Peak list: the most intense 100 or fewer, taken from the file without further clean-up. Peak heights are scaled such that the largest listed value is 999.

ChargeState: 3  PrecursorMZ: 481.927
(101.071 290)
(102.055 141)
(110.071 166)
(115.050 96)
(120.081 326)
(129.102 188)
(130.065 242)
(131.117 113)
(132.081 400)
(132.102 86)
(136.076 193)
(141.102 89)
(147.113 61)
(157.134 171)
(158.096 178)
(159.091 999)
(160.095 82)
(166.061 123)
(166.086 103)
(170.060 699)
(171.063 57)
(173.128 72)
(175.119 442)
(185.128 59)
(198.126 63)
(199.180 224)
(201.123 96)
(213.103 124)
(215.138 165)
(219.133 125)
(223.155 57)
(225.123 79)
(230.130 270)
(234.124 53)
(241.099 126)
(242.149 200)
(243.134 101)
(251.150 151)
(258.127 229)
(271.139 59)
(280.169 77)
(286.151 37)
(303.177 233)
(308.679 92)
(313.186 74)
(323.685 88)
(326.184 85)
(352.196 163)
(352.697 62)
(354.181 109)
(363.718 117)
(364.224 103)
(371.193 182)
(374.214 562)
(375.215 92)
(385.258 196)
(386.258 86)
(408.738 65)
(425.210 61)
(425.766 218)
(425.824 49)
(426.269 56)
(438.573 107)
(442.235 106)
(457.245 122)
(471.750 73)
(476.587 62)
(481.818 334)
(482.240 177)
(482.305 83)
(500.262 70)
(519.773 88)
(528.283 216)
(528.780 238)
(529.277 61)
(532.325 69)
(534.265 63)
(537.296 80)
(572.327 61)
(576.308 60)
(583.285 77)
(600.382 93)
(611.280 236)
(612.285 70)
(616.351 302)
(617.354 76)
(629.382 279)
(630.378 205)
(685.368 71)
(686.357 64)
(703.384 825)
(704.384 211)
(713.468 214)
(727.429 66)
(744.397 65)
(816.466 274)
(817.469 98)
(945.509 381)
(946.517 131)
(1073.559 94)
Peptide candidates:
1) WALQELSK[GG]AQR	99%
PTMs: a diglycine remnant of ubiquitin on K8 | Formula: C63H102N20O19 | Monoisotopic mass: 1442.7630 Da | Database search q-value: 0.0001 | Species: Mus musculus
Assigned peaks:
- 101.071: imm. Q
- 102.055: imm. E
- 159.091: imm. W
- 160.095: imm. W isotope
- 175.119: y1+
- 230.130: a2+
- 286.151: y2-NH3+
- 303.177: y2+
- 308.679: y4++
- 313.186: internal ALQ
- 352.196: y5++
- 352.697: y5++ isotope
- 371.193: internal LQE
- 374.214: y3+
- 375.215: y3+ isotope
- 408.738: y6++
- 528.283: y8-H2O++
- 528.780: y8-H2O++ isotope
- 529.277: y8-H2O++ 2nd isotope
- 611.280: b5-NH3+
- 612.285: b5-NH3+ isotope
- 616.351: y4+
- 617.354: y4+ isotope
- 685.368: y5-H2O+
- 686.357: y5-NH3+
- 703.384: y5+
- 704.384: y5+ isotope
- 816.466: y6+
- 817.469: y6+ isotope
- 945.509: y7+
- 946.517: y7+ isotope
- 1073.559: y8+

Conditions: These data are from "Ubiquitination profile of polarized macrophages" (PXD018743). Source species: Mus musculus. Digestion of the proteins employed trypsin. Instrument and fragmentation method: Q Exactive, HCD.